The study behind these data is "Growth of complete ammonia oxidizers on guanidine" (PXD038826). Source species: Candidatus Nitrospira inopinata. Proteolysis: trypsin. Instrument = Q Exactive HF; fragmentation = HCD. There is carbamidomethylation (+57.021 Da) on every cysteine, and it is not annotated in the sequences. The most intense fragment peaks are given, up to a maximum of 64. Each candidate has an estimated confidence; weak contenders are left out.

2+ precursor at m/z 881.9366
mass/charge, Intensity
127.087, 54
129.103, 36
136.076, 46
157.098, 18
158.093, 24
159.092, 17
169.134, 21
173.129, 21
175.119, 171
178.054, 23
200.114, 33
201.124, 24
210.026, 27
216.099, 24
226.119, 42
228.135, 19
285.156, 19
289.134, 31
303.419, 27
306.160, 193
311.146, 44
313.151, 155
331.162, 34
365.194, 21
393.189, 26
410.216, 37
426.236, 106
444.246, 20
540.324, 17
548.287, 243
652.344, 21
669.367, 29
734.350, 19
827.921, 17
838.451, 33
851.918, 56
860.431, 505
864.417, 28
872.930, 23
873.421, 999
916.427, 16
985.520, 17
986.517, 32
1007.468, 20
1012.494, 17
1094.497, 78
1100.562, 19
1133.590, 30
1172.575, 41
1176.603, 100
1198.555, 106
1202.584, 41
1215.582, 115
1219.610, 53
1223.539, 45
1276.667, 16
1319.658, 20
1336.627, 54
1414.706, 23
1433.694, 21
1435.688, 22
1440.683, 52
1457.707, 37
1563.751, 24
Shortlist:
1) (carb)-RQVLESCLADLEMR	90%
Chemical formula: C71H123N23O25S2
Matched intensity: 58%
Cleavages seen: 12 of 13
Source protein: CBS domain-containing protein (NITINOP_1780, A0A0S4KQN3)
Species: Candidatus Nitrospira
Order not fixed by the main ion series: L11-E12
Fragment assignments:
ion	m/z
y1-17	158.09
y1	175.12
b1	200.11
QV internal	228.14
y2-17	289.13
y2	306.16
b2-17	311.15
b3-17	410.22
b4	540.32
y4	548.29
b5-17	652.34
b5	669.37
y6	734.35
precursor-18^2	872.93
precursor-17^2	873.42
b7	916.43
y8	1007.47
b8-17	1012.49
y9	1094.50
b9	1100.56
b10-17	1198.56
b10	1215.58
y10	1223.54
y11	1336.63
y12	1435.69
b12-17	1440.68
b12	1457.71
y13	1563.75